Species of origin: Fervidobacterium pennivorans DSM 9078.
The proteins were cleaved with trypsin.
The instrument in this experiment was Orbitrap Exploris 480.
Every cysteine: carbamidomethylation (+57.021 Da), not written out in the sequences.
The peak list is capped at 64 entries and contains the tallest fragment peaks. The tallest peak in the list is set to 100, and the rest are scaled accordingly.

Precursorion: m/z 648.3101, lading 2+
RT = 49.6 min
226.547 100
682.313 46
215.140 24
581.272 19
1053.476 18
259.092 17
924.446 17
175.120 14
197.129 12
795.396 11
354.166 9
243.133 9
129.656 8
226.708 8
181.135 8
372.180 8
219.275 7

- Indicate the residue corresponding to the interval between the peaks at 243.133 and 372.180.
  Gap of 129.047 observed, consistent with residue mass 129.043 for glutamate (E).

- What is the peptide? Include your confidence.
  ELEEITGAYDR (99%)

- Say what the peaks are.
  175.120 y1
581.272 y5
682.313 y6
795.396 y7
924.446 y8
1053.476 y9
243.133 b2
372.180 b3
354.166 b3-H2O
215.140 a2
259.092 int(EE)

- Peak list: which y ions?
  y1, y5, y6, y7, y8 and y9.

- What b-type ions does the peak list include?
  b2 and b3.